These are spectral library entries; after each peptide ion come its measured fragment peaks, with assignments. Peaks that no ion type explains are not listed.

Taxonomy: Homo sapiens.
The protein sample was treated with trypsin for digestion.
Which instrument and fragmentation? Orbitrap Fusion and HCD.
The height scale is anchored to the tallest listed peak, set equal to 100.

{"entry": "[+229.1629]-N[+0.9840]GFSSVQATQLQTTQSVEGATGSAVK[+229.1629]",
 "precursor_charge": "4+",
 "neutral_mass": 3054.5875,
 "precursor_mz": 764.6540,
 "ions": [[155.081,9,"int. AT-H2O"],[173.092,9,"int. AT"],[200.103,8,"int. QA"],[212.102,15,"int. TQ-H2O"],[228.134,12,"int. VQ"],[230.113,35,"int. TQ"],[230.170,35,"tag ion"],[242.148,12,"int. QL"],[283.140,23,"int. QAT-H2O"],[301.152,7,"int. QAT"],[343.198,8,"int. TQL"],[345.197,32,"b1+"],[376.275,99,"y1+"],[402.214,9,"b2+"],[475.343,100,"y2+"],[546.381,42,"y3+"],[549.287,12,"b3+"],[618.305,9,"b4-H2O+"],[633.412,37,"y4+"],[636.318,17,"b4+"],[690.434,70,"y5+"],[705.340,54,"b5-H2O+"],[723.350,80,"b5+"],[791.481,39,"y6+"],[794.423,16,"a6+"],[804.406,14,"b6-H2O+"],[822.418,75,"b6+"],[862.519,9,"y7+"],[901.530,9,"y8-H2O+"],[919.542,23,"y8+"],[922.486,7,"a7+"],[950.477,48,"b7+"],[1021.517,24,"b8+"],[1030.570,12,"y9-H2O+"],[1048.583,19,"y9+"],[1104.548,8,"b9-H2O+"],[1122.563,15,"b9+"],[1234.679,7,"y11+"],[1250.620,16,"b10+"],[1363.700,11,"b11+"]]}
Probability: 0.99

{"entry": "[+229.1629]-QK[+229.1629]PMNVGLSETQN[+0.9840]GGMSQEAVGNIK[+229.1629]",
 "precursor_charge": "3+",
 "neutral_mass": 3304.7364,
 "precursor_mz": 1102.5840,
 "ions": [[216.097,7,"int. SQ"],[230.112,5,"int. TQ"],[230.169,60,"tag ion"],[330.230,5,"a1+"],[345.138,8,"int. TQN[+0.9840]"],[376.274,60,"y1+"],[472.289,7,"b4++"],[489.358,19,"y2+"],[529.313,34,"b5++"],[578.847,21,"b6++"],[586.370,4,"y3-NH3+"],[603.401,18,"y3+"],[607.358,49,"b7++"],[660.422,100,"y4+"],[663.901,30,"b8++"],[687.490,13,"a2+"],[698.411,7,"b9-H2O++"],[698.905,5,"b9-NH3++"],[707.415,22,"b9++"],[715.484,42,"b2+"],[759.490,39,"y5+"],[762.933,11,"b10-H2O++"],[771.937,26,"b10++"],[813.462,11,"b11-H2O++"],[822.462,14,"b11++"],[830.529,40,"y6+"],[886.495,7,"b12++"],[943.586,8,"b4+"],[944.002,22,"b13++"],[959.570,26,"y7+"],[972.514,8,"b14++"],[992.514,6,"b15-NH3++"],[1001.022,20,"b15++"],[1057.620,24,"b5+"],[1066.553,5,"b16++"],[1070.608,7,"y8-NH3+"],[1087.629,14,"y8+"],[1128.689,8,"a6+"],[1156.686,20,"b6+"],[1174.657,26,"y9+"],[1213.711,16,"b7+"],[1298.801,8,"a8+"],[1305.705,6,"y10+"],[1326.792,15,"b8+"],[1362.721,5,"y11+"],[1413.831,7,"b9+"],[1419.744,15,"y12+"],[1534.769,7,"y13+"],[1542.858,11,"b10+"]]}
Probability: 0.99

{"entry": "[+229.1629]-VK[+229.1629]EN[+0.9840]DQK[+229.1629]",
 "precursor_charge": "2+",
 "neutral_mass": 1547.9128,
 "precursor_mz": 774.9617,
 "ions": [[230.170,100,"tag ion"],[301.243,16,"a1+"],[329.237,15,"b1+"],[376.276,22,"y1+"],[465.786,17,"b4++"],[486.321,4,"y2-H2O+"],[487.307,15,"y2-NH3+"],[504.333,80,"y2+"],[523.297,7,"b5++"],[602.337,8,"y3-NH3+"],[610.845,11,"y6++"],[619.359,76,"y3+"],[658.506,6,"a2+"],[686.494,24,"b2+"],[717.367,8,"y4-NH3+"],[734.390,31,"y4+"],[765.956,12,"parent-H2O++"],[766.461,14,"parent-H2O++ 13C"],[787.533,9,"a3+"],[815.538,31,"b3+"],[863.427,12,"y5+"],[930.564,70,"b4+"],[1045.591,56,"b5+"],[1220.690,13,"y6+"]]}
Probability: 0.99

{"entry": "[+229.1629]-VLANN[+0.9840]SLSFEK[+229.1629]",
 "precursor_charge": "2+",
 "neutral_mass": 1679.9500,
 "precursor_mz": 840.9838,
 "ions": [[120.080,10,"immonium F"],[230.170,100,"tag ion"],[301.243,29,"a1+"],[329.237,39,"b1+"],[376.275,30,"y1+"],[442.321,26,"b2+"],[505.320,10,"y2+"],[513.359,16,"b3+"],[627.402,11,"b4+"],[652.386,9,"y3+"],[739.415,11,"y4+"],[742.430,29,"b5+"],[939.534,41,"y6+"],[942.543,3,"b7+"],[1029.580,4,"b8+"],[1054.555,14,"y7+"],[1168.611,11,"y8+"],[1239.638,9,"y9+"],[1305.686,3,"b10+"],[1352.719,9,"y10+"]]}
Probability: 0.99

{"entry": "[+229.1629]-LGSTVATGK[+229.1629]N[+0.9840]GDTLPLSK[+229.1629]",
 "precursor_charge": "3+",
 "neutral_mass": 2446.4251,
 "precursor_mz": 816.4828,
 "ions": [[230.170,100,"tag ion"],[315.258,13,"a1+"],[343.254,18,"b1+"],[376.276,27,"y1+"],[400.276,8,"b2+"],[459.319,4,"a3+"],[463.307,24,"y2+"],[487.306,9,"b3+"],[588.354,14,"b4+"],[637.403,12,"b9++"],[659.424,9,"a5+"],[673.444,64,"y4+"],[687.419,17,"b5+"],[694.910,68,"b10++"],[758.460,14,"b6+"],[780.937,27,"b12++"],[786.535,7,"y5+"],[810.479,7,"parent-H2O+++"],[831.456,10,"b13++"],[859.506,9,"b7+"],[887.579,20,"y6+"],[888.005,7,"b14++"],[1053.101,8,"y17++"],[1059.623,47,"y8+"],[1174.645,14,"y9+"]]}
Probability: 0.99